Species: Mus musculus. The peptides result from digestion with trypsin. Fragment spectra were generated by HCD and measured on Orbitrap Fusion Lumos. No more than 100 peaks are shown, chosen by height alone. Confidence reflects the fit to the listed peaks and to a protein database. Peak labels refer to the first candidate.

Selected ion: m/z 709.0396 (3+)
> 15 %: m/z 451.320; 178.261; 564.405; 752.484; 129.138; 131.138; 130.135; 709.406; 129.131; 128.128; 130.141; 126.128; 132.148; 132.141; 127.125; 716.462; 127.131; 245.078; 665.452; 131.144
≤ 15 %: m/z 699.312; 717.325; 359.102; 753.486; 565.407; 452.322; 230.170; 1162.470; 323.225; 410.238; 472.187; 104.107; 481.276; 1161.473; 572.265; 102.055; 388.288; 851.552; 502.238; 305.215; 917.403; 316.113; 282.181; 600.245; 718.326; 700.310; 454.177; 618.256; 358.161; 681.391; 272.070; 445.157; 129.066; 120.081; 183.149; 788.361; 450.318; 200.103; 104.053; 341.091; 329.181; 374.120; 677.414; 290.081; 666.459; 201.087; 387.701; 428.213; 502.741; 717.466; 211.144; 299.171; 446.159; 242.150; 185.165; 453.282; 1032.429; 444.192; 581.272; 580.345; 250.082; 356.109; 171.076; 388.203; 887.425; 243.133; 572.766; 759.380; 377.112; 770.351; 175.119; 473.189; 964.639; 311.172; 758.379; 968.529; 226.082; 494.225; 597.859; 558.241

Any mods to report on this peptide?
Reportable modification: yes; carbamidomethylation on C2 and a TMTpro tag on K16.

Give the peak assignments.
mz,ion
102.055,a1
126.128,reporter
127.125,reporter
127.131,reporter
128.128,reporter
129.131,reporter
129.138,reporter
130.135,reporter
130.141,reporter
131.138,reporter
131.144,reporter
132.141,reporter
132.148,reporter
201.087,internal AE
242.150,internal LQ
243.133,internal EL
245.078,internal ED
272.070,b2-H2O
290.081,b2
299.171,internal QVA
305.215,cleaved tag
311.172,internal SLQ-H2O
316.113,internal AED
329.181,internal SLQ
356.109,internal EDE-H2O
358.161,internal DEL
359.102,b3-H2O
374.120,internal EDE
377.112,b3
428.213,internal QVAE
445.157,internal AEDE
451.320,y1
452.322,y1+i
472.187,b4-H2O
473.189,b4-H2O+i
564.405,y2
565.407,y2+i
600.245,b5-H2O
618.256,b5
665.452,y3
666.459,y3+i
699.312,b6-H2O
700.310,b6-H2O+i
717.325,b6
718.326,b6+i
752.484,y4
753.486,y4+i
770.351,b7-H2O
788.361,b7
851.552,y5
917.403,b8
964.639,y6
1032.429,b9
1161.473,b10
1162.470,b10+i

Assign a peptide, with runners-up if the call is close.
1. EC[Carbamidomethyl]SLQVAEDELVSTLK[TMTpro] 99%

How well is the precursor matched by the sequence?
Theoretical m/z = 709.0388, thus error = +1.2 ppm.

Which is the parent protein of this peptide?
Ubiquitin-like protein 4A (Ubl4a, P21126), residues 12 to 27; the same sequence is also encoded elsewhere (other genes: 2).

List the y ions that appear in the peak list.
y1, y2, y3, y4, y5 and y6.